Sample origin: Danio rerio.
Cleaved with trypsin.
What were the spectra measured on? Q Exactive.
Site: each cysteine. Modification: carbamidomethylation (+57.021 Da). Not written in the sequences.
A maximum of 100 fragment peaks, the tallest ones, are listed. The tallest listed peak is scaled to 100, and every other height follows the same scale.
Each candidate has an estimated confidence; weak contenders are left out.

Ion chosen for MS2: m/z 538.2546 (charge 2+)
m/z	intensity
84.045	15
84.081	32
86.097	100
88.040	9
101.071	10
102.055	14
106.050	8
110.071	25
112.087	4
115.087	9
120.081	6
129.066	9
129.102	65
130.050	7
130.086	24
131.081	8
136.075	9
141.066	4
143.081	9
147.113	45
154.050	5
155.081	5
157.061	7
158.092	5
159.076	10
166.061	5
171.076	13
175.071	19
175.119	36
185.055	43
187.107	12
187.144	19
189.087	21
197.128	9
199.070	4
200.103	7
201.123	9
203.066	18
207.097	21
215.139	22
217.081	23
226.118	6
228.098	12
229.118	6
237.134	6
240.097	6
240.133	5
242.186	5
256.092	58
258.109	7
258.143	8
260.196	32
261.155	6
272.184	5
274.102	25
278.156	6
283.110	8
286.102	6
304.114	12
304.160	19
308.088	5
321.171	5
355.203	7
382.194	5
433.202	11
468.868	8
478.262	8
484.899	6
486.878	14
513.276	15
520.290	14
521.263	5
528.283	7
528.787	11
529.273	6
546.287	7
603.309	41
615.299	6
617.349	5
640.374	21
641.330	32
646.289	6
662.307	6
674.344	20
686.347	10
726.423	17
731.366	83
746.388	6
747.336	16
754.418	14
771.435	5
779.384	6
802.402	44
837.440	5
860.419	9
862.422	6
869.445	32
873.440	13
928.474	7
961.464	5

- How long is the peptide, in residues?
  A total of 11 residues.

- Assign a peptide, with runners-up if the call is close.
  DSAAGAGIEER (0.99)

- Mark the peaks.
  y1 = 175.119, y2 = 304.160, y3 = 433.202, y4 = 546.287, y5 = 603.309, y6 = 674.344, y7 = 731.366, y8 = 802.402, y9 = 873.440, b2 = 203.066, b3 = 274.102, y1-NH3 = 158.092, b2-H2O = 185.055, b3-H2O = 256.092, a1 = 88.040, a2 = 175.071, int(AAG) = 200.103, imm. E-H2O = 84.045, imm. L/I = 86.097, imm. E = 102.055, imm. R-NH3 = 112.087

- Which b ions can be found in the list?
  b2 and b3.

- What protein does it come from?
  Chromodomain-helicase-DNA-binding protein 4a isoform X1 (chd4a, A0A8M9PRM2), residues 1700 to 1710.